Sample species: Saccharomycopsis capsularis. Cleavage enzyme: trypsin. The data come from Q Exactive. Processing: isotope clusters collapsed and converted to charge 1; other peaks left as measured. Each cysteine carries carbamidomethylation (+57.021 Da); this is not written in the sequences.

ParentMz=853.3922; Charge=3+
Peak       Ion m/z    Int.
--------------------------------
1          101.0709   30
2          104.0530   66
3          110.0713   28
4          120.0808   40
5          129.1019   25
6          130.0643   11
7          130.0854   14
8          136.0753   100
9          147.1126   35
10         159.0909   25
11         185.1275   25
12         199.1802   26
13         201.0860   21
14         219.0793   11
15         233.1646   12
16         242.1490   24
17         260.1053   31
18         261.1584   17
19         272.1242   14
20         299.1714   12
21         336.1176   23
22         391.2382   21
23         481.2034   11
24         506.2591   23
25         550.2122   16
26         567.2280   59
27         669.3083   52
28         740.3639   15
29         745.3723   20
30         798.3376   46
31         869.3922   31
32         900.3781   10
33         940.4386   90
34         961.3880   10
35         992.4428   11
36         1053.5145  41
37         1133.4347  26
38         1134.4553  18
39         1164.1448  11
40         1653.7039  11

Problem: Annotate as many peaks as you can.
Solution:
y1 +K	147.1126
y3 +IM	391.2382
y4 +D	506.2591
y6 +AY	740.3639
y7 +E	869.3922
y8 +A	940.4386
y9 +I	1053.5145
b6	669.3083
b7 +E	798.3376
b8 +Y	961.3880
b8++	481.2034
b10 +GD	1133.4347
b10++	567.2280
y1-H2O	129.1019
y1-NH3	130.0854
IA internal	185.1275
AE internal	201.0860
QL internal	242.1490
MQ internal	260.1053
AEA internal	272.1242
YGD internal	336.1176
imm. Q	101.0709
imm. M	104.0530
imm. H	110.0713
imm. Y	136.0753

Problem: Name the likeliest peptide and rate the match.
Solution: M(ox)VHN(deam)GIEYGDMQLIAEAYDIMK (prob. 90%)

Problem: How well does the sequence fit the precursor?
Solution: Calculation gives m/z 853.3919, hence an error of +0.3 ppm.

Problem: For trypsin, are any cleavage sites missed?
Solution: No site was missed.